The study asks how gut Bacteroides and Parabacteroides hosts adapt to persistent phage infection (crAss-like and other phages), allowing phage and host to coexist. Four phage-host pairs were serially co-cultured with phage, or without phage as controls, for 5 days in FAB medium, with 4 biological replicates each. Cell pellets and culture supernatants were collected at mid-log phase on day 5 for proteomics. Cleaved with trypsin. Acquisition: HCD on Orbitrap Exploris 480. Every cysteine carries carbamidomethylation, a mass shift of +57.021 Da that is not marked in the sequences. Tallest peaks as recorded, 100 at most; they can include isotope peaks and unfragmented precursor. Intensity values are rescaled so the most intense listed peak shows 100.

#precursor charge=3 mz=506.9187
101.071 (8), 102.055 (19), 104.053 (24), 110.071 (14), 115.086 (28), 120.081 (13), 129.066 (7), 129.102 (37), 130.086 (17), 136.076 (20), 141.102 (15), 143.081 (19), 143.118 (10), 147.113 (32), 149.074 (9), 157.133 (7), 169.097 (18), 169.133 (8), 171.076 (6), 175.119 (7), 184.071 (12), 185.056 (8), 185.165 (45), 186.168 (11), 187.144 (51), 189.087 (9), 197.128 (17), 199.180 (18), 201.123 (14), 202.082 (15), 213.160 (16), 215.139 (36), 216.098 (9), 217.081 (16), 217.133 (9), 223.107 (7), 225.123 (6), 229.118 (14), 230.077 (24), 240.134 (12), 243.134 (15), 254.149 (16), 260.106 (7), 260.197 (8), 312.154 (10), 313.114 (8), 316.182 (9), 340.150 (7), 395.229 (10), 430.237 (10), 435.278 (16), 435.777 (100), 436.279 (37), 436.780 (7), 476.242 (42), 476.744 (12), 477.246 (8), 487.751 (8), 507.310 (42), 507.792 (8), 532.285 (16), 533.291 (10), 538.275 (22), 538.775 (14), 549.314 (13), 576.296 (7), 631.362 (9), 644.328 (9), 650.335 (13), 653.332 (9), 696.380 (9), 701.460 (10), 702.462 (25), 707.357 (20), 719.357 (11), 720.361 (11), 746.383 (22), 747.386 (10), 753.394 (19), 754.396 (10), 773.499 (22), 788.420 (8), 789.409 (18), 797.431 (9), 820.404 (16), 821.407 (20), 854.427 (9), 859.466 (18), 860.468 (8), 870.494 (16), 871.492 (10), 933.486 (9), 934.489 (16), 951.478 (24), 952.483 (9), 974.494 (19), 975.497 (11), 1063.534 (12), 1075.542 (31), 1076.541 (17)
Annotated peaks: 147.11 is y1 | 395.23 is y3 | 532.29 is y4 | 631.36 is y5 | 316.18 is y5^2+ | 746.38 is y6 | 859.47 is y7 | 430.24 is y7^2+ | 974.49 is y8 | 487.75 is y8^2+ | 1075.54 is y9 | 538.28 is y9^2+ | 230.08 is b2 | 129.10 is y1-H2O | 130.09 is y1-NH3 | 313.11 is b3-H2O | 202.08 is a2 | 110.07 is H immonium | 120.08 is F immonium | 538.78 is y9^2+ isotope | 747.39 is y6 isotope | 860.47 is y7 isotope | 975.50 is y8 isotope | 1076.54 is y9 isotope
Ranked matches:
- NDTITDLDVHTFK [99%]
Mass error: -1.3 ppm
Intensity explained: 24%
Bond coverage: 9 of 12
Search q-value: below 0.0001
Neutral mass: 1517.734 Da
Order not shown by the fragments: N1-D2, T3-I4, T11-F12
Likely interfering peptide: IVELELTADEKEK, charge 3, m/z 506.27; its peaks: 213.16 is b2 | 533.29 is y4 | 719.36 is y6 | 820.40 is y7 | 933.49 is y8